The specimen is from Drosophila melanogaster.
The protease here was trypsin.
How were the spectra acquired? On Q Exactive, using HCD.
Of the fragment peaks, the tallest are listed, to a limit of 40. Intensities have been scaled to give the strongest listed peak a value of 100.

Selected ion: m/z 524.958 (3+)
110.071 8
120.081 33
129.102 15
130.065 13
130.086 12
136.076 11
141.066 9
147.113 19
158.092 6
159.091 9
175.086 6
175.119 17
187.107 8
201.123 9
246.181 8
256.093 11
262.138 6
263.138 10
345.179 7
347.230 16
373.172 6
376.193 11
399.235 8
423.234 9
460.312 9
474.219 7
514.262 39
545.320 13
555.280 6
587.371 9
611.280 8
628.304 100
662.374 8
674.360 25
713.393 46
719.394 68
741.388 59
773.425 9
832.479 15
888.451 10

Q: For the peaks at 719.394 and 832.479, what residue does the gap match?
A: The gap is 113.085, which matches leucine or isoleucine (L/I), residue mass 113.084.

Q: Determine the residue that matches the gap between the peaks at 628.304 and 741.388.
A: A gap of 113.084 fits leucine or isoleucine (L/I), residue mass 113.084.

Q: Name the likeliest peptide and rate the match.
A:
#1 RLEDNLLGSDITVK - confident

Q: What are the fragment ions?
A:
129.102: y1-H2O
130.086: y1-NH3
147.113: y1
201.123: int(TV)
246.181: y2
347.230: y3
373.172: int(LGSD)
399.235: b3
460.312: y4
514.262: b4
611.280: b5-NH3
628.304: b5
662.374: y6
713.393: a6
719.394: y7
741.388: b6
832.479: y8

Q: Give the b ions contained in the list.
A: b3, b4, b5 and b6.

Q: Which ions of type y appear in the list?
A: y1, y2, y3, y4, y6, y7 and y8.